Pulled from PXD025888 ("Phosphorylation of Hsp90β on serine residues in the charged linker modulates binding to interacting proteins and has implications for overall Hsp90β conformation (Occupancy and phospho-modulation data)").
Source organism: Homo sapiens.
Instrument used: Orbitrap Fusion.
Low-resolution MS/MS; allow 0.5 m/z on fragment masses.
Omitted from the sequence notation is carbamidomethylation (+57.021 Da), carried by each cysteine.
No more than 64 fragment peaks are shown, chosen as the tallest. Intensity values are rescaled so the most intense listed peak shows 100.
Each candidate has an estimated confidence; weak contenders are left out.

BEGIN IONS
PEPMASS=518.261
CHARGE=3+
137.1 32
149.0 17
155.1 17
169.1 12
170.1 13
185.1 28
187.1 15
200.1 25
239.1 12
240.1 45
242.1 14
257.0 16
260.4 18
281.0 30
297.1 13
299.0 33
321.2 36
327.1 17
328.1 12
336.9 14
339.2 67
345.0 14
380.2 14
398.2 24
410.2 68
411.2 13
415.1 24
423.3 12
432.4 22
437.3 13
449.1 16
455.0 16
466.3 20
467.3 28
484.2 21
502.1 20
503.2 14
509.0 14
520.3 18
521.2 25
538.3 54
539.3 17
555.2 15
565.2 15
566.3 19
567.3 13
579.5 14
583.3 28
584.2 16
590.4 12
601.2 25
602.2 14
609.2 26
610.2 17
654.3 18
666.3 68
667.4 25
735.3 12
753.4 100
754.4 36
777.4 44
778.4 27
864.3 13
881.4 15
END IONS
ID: QQGTSVAQSGAQAPGR[+10.0083] 99%
Molecular formula: C55[13C]6H103N19[15N]4O24
Bond coverage: 13 of 15
Measured neutral mass: 1551.761 Da
Annotated peaks: y8 = 753.4, y4 = 410.2, y7 = 666.3, y3 = 339.2, y5 = 538.3, b2-NH3 = 240.1, y8 isotope = 754.4, y3-H2O = 321.2, y1 = 185.1, b6-H2O = 583.3, y6 = 609.2, b6 = 601.2, y5-NH3 = 521.2, y7 isotope = 667.4, b4 = 415.1, b4-NH3 = 398.2, b5-H2O = 484.2, b5 = 502.1, y5-H2O = 520.3, b7-H2O = 654.3, y5 isotope = 539.3, b2 = 257.0, y9 = 881.4, y2 = 242.1, y4 isotope = 411.2, y3++ = 170.1, b3-NH3 = 297.1, b2-H2O = 239.1